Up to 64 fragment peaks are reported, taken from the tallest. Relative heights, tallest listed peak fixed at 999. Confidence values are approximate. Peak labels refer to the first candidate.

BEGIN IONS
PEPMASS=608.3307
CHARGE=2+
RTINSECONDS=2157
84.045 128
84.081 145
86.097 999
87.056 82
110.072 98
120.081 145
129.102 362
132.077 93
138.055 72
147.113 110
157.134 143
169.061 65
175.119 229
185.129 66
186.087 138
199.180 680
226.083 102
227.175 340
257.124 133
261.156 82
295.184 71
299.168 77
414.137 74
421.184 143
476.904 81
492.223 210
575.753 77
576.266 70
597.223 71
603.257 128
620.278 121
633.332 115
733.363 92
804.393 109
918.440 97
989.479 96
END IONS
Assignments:
mz,ion
147.113,y1+ +K
261.156,y2+ +N
421.184,y3+ +C[+57.0215]
492.223,y4+ +A
620.278,y5+ +Q
733.363,y6+ +I
804.393,y7+ +A
918.440,y8+ +N
989.479,y9+ +A
227.175,b2+ +LL
129.102,y1-H2O+
603.257,y5-NH3+
199.180,a2+
157.134,internal-LA-CO
185.129,internal-LA
186.087,internal-AN
257.124,internal-ANA
299.168,internal-LAN
84.045,imm. Q-NH3
84.081,imm. K-NH3
86.097,imm. L/I
87.056,imm. N
Peptide call: LLANAIQAC[+57.0215]NK, probability 99%
Mods: carbamidomethylation on C9
Chemical formula: C51H90N16O16S
Calculated monoisotopic mass: 1214.6441 Da
Error: +2.2 ppm
Explained intensity: 77%
Cleavages seen: 9 of 10
Measured neutral mass: 1214.647 Da

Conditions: Protease used: trypsin. Instrument: Q Exactive (fragmentation by HCD).